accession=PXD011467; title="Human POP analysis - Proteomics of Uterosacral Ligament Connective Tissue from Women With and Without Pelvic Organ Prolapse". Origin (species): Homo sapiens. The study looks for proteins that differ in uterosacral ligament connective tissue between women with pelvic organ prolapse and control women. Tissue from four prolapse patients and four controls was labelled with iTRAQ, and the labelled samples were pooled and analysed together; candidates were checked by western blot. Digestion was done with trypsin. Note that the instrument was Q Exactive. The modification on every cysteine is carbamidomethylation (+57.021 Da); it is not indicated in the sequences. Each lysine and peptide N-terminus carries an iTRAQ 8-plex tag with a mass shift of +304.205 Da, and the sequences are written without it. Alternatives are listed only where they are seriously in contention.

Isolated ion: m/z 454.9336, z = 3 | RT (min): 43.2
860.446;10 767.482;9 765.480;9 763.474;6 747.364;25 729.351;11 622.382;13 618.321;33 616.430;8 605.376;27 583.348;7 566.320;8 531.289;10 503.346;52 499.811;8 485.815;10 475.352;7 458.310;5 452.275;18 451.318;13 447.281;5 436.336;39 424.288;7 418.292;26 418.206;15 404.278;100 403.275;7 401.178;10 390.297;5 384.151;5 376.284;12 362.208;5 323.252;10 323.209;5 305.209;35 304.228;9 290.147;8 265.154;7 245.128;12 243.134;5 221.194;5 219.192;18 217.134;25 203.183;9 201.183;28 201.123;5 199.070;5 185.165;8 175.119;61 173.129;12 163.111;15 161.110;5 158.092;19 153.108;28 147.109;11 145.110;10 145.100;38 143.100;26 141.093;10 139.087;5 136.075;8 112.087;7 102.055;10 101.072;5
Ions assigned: y1 = 175.119 | y2 = 290.147 | y3 = 418.206 | y4 = 531.289 | y5 = 618.321 | y6 = 747.364 | y7 = 860.446 | b1 = 404.278 | b2 = 503.346 | b3 = 616.430 | y1-NH3 = 158.092 | y3-NH3 = 401.178 | y6-H2O = 729.351 | a1 = 376.284 | a2 = 475.352 | immonium Q = 101.072 | immonium E = 102.055 | immonium R-NH3 = 112.087
Putative IDs:
1. VVIESLQDR | near certain, 99%
Mods: only the fixed ones
Calculated mass: 1361.7821 Da
Matched intensity: 41%
Bonds covered: 8 of 8
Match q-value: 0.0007
Protein match: Collagen alpha-1(XIV) chain (COL14A1, Q05707)
Organism: Homo sapiens
Precursor neutral mass: 1361.779 Da